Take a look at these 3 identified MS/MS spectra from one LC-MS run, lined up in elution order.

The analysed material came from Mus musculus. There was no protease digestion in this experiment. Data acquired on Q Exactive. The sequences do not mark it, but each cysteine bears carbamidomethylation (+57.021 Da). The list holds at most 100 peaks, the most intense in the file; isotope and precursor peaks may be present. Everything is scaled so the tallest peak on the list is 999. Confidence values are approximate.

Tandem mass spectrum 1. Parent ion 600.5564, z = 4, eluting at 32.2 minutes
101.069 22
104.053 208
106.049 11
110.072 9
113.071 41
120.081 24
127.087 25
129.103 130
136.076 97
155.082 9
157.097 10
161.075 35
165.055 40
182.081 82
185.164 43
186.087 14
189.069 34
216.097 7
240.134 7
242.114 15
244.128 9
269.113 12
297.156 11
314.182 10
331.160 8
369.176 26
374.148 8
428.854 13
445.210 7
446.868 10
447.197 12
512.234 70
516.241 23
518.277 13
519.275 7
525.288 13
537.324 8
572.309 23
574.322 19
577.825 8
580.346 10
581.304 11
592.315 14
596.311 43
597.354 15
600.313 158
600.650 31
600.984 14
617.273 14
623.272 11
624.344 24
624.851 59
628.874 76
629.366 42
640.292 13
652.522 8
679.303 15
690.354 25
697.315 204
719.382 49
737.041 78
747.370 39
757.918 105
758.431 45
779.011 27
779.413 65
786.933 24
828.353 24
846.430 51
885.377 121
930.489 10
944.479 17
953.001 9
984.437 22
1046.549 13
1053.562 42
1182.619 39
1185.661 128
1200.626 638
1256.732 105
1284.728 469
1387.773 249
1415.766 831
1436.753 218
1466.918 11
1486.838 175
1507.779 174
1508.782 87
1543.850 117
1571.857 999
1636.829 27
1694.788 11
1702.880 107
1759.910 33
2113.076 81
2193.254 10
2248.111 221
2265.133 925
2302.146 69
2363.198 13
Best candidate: PSIVGRPRHQGVMVGMGQKDSY (high, 99%)
Modified residues: none
Molecular formula: C102H167N33O30S2
Mass error: -1.4 ppm
Matched intensity: 50%
Ion assignments: 101.069 imm(Q), 104.053 imm(M), 110.072 imm(H), 136.076 imm(Y), 157.097 a2+, 161.075 GM-CO internal, 182.081 y1+, 186.087 QG internal, 189.069 GM internal, 244.128 KD internal, 269.113 y2+, 314.182 GQK internal, 331.160 KDS internal, 374.148 GMGQ internal, 512.234 y4+, 519.275 PRHQ internal, 623.272 y5-NH3+, 640.292 y5+, 679.303 y6-H2O+, 697.315 y6+, 757.918 b14++, 828.353 y7+, 885.377 y8+, 984.437 y9+, 1185.661 b11+, 1256.732 a12+, 1284.728 b12+, 1387.773 a13+, 1415.766 b13+, 1571.857 b15+, 1702.880 b16+, 1759.910 b17+, 2113.076 b20-H2O+, 2302.146 y21+

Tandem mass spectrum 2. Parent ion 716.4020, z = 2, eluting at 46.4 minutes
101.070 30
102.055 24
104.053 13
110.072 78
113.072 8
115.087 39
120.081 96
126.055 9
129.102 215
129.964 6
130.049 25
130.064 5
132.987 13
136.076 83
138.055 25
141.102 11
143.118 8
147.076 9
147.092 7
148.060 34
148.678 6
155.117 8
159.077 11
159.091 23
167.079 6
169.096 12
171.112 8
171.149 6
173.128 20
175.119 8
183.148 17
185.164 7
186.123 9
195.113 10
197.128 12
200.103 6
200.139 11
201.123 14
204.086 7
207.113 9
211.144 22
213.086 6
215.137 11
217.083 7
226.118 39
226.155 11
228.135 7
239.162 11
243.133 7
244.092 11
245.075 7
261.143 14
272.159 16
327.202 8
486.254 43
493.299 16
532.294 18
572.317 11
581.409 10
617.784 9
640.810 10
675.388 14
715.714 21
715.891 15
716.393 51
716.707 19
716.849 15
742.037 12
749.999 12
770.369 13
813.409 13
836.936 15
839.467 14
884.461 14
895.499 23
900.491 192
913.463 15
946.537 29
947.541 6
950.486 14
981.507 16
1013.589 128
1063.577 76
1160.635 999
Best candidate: TGIPPAPRGVPQIE (fairly high, 95%)
Modified residues: none
Molecular formula: C64H106N18O19
Mass error: +0.9 ppm
Matched intensity: 52%
Ion assignments: 101.070 imm(Q), 102.055 imm(E), 130.049 y1-H2O+, 141.102 PA-CO internal, 143.118 GI-CO internal, 148.060 y1+, 159.077 b2+, 169.096 PA internal, 171.112 GI internal, 183.148 IP-CO internal, 195.113 PP internal, 197.128 VP internal, 211.144 IP internal, 226.118 PQ internal, 243.133 y2-H2O+, 261.143 y2+, 272.159 b3+, 486.254 y4+, 532.294 y10++, 716.393 p++, 895.499 y8+, 946.537 b10+, 947.541 b10+ isotope, 1063.577 y10+, 1160.635 y11+

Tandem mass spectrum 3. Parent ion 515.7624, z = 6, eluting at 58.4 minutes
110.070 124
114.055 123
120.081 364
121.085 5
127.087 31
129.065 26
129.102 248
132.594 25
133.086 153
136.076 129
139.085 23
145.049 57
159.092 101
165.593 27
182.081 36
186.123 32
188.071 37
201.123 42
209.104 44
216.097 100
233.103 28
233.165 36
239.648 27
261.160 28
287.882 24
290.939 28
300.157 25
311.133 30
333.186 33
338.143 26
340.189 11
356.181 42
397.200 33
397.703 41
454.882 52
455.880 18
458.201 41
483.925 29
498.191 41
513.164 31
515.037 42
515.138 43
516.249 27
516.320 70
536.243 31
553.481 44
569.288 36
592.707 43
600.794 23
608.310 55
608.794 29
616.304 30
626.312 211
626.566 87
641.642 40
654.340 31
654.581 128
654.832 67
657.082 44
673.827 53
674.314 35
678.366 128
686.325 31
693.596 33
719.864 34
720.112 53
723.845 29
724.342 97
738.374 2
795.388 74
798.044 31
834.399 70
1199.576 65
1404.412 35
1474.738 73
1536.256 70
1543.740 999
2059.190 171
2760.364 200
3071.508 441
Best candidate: (ac)-ATNFLAHEKIWFDKFKYDDAERRF (fairly high, 90%)
Modified residues: acetylation on the N-terminus
Molecular formula: C145H205N37O39
Mass error: +3.6 ppm
Matched intensity: 24%
Ion assignments: 110.070 imm(H), 114.055 b1+, 120.081 imm(F), 121.085 imm(F) isotope, 136.076 imm(Y), 159.092 imm(W), 239.648 y3++, 311.133 b3-H2O+, 338.143 AHE internal, 397.200 y6++, 458.201 b4-H2O+, 536.243 y8++, 641.642 y14+++, 673.827 y10++, 678.366 y5+, 795.388 y12++, 1199.576 y9+, 1474.738 y11+